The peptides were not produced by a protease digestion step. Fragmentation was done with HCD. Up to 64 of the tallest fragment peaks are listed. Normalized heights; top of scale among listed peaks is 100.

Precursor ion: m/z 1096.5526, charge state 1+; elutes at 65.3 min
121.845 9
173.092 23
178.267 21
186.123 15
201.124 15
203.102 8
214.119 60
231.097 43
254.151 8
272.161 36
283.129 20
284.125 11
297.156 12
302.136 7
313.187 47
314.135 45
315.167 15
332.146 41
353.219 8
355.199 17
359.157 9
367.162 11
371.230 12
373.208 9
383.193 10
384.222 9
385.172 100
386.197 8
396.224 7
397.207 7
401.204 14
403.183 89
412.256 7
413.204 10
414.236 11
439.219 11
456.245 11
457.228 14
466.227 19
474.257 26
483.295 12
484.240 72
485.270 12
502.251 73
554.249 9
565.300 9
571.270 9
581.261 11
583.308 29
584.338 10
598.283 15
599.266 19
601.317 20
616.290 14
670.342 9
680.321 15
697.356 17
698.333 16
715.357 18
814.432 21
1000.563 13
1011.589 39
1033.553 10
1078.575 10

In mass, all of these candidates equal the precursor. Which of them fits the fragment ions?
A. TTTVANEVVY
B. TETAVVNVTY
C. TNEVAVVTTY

Option B, TETAVVNVTY. The b and y ion matches total 2 for A, 8 for B and 2 for C.

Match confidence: 99%
Fragment assignments: {"a(2)": 203.102, "b(2)": 231.097, "internal TAV-H2O": 254.151, "internal TAV": 272.161, "y(2)": 283.129, "internal ETA-H2O": 284.125, "internal NVT-H2O": 297.156, "internal ETA": 302.136, "internal VVN": 313.187, "internal NVT": 315.167, "b(3)": 332.146, "internal TAVV": 371.230, "internal AVVN": 384.222, "internal ETAV": 401.204, "b(4)": 403.183, "internal VVNV": 412.256, "internal VNVT": 414.236, "a(5)": 474.257, "b(5)-H2O": 484.240, "b(5)": 502.251, "b(6)-H2O": 583.308, "b(6)": 601.317, "b(7)-H2O": 697.356, "b(7)-NH3": 698.333, "b(7)": 715.357, "b(8)": 814.432}